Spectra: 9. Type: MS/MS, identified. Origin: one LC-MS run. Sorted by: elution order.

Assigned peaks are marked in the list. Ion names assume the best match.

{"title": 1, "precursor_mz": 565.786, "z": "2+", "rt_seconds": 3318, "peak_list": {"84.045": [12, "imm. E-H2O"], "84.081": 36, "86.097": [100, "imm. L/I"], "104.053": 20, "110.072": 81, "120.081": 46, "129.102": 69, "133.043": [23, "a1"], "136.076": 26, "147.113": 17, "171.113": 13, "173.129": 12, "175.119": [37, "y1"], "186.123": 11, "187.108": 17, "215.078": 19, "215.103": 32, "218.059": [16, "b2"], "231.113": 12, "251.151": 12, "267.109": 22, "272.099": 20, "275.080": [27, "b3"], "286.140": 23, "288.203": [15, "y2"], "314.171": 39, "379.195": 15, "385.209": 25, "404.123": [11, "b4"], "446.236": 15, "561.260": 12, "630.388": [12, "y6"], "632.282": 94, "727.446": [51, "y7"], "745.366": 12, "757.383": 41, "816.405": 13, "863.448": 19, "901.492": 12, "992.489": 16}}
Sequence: C[Carbamidomethyl]GGEPTVAALR
Posterior probability: 0.99
Other candidates: nothing close
Elemental formula: C46H79N15O16S

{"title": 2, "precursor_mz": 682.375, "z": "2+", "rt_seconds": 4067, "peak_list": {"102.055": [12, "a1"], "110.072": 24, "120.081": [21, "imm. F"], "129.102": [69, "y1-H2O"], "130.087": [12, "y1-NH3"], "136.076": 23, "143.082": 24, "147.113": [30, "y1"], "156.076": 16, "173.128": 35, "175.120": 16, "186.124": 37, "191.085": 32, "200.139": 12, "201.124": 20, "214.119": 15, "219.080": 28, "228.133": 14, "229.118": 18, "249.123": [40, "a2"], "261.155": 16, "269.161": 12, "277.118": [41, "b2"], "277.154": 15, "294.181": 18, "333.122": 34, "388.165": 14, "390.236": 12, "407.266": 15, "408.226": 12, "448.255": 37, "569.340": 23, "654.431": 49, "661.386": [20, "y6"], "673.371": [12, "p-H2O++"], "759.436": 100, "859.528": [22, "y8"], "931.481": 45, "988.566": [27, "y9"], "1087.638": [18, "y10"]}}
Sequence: EFVEVVSEGIKK
Posterior probability: 0.90
Other candidates: nothing close
Elemental formula: C62H102N14O20

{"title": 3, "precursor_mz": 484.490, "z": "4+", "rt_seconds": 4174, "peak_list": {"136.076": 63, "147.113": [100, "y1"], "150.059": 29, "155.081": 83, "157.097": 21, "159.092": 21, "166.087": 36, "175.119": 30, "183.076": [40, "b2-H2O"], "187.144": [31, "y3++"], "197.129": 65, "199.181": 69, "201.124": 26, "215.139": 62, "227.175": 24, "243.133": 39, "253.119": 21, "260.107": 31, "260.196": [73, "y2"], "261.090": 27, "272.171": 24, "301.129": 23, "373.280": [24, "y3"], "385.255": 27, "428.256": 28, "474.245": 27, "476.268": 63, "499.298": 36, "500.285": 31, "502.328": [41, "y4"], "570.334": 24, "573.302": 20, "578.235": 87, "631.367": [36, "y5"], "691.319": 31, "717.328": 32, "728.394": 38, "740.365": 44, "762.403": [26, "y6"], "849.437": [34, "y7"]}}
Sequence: EADDNKDGKLSMEEILK
Posterior probability: 0.90
Other candidates: nothing close
Elemental formula: C80H135N21O32S

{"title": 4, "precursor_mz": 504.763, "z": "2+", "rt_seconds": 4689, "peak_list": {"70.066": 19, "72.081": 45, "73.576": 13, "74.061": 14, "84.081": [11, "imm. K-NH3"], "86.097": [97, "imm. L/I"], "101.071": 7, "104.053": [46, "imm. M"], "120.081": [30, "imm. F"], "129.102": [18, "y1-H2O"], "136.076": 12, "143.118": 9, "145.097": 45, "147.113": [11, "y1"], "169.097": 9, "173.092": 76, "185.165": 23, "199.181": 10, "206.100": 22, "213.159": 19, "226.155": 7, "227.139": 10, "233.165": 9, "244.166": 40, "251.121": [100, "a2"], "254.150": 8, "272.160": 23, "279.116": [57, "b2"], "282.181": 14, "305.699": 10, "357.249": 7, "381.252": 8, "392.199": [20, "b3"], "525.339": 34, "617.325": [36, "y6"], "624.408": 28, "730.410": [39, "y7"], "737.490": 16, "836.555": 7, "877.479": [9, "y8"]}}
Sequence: MFLLGGNEK
Posterior probability: 0.99
Other candidates: nothing close
Elemental formula: C45H73N11O13S

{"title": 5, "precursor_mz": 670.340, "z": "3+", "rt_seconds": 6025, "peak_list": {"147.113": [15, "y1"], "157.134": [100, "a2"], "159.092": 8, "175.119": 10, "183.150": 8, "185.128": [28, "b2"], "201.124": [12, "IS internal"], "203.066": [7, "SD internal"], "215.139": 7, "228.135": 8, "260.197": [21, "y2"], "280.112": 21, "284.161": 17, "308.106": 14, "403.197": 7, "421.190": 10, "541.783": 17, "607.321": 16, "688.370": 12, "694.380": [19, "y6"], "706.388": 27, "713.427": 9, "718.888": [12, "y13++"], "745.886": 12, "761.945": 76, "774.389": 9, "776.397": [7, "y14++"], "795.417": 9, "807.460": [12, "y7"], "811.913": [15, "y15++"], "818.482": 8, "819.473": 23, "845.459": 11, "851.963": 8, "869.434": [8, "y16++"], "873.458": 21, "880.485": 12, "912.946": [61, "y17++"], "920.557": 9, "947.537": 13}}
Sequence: AISDADTDGDKLISFAELK
Posterior probability: 0.99
Other candidates: nothing close
Elemental formula: C87H141N21O33

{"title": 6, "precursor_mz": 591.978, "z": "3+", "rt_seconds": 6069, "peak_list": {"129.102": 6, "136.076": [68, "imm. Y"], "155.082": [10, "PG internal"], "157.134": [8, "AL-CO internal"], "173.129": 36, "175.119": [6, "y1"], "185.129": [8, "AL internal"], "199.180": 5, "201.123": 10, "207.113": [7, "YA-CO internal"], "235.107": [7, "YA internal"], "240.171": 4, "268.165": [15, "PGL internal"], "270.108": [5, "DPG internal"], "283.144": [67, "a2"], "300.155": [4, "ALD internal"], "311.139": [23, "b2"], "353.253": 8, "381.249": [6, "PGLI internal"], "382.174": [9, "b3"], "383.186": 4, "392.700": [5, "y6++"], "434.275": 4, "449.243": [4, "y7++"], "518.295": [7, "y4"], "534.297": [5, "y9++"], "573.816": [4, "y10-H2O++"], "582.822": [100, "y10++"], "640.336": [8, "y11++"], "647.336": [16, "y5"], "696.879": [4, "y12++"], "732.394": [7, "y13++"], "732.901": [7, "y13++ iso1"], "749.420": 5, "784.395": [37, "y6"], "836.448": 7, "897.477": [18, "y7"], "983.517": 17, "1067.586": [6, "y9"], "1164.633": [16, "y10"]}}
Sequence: FYALDPGLIHEEITR
Posterior probability: 0.99
Other candidates: nothing close
Elemental formula: C82H124N20O24

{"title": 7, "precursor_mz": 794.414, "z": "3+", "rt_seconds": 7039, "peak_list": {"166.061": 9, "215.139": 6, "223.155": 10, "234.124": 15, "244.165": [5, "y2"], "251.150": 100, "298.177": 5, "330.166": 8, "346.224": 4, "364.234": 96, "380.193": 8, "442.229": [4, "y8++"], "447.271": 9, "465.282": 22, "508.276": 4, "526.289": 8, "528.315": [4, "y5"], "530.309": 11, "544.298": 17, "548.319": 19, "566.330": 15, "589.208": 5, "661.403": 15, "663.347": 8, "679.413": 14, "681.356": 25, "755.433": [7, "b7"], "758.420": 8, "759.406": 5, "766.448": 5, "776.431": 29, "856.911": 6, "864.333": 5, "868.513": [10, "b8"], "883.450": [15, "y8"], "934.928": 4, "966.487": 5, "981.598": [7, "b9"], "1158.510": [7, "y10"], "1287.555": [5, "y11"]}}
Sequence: IDKDAIVLLLEDC[Carbamidomethyl]PEEGLNPK
Posterior probability: 0.90
Other candidates: nothing close
Elemental formula: C104H173N25O36S

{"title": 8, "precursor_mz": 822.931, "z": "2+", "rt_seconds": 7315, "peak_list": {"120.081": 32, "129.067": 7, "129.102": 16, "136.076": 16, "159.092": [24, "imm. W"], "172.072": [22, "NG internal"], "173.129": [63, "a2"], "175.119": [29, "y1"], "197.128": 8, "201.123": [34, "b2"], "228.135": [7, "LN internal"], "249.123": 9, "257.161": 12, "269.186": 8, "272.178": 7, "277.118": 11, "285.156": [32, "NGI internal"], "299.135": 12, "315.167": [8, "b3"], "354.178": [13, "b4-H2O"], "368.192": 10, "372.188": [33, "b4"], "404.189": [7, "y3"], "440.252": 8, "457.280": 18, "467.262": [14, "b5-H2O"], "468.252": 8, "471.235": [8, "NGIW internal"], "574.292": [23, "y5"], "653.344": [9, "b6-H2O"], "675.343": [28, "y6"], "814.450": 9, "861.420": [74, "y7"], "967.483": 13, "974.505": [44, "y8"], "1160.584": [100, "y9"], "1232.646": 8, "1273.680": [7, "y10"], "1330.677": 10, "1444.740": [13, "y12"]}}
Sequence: TVNGIWIWTGLNDR
Posterior probability: 0.99
Other candidates: nothing close
Elemental formula: C75H113N21O21

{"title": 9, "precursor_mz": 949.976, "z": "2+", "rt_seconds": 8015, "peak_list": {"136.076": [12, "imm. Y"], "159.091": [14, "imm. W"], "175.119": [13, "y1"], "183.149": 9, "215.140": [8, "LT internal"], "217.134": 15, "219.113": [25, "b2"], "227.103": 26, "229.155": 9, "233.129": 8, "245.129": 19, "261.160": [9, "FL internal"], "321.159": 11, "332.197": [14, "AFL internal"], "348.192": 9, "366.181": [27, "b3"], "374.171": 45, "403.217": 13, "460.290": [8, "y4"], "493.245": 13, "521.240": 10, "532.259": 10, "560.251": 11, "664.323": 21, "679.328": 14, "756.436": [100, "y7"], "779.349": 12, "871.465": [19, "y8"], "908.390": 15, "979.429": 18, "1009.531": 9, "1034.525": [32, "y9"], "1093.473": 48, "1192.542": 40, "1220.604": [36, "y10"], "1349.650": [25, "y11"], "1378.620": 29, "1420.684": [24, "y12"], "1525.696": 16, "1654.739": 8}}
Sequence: FAFLAEWYDPQAALTR
Posterior probability: 0.99
Other candidates: nothing close
Elemental formula: C91H127N21O24

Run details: Source species: Nematostella vectensis. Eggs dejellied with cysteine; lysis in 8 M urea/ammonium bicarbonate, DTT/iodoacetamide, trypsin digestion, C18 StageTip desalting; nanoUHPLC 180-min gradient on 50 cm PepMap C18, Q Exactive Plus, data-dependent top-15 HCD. Protease for the digest: trypsin. The peptide ions were fragmented by HCD.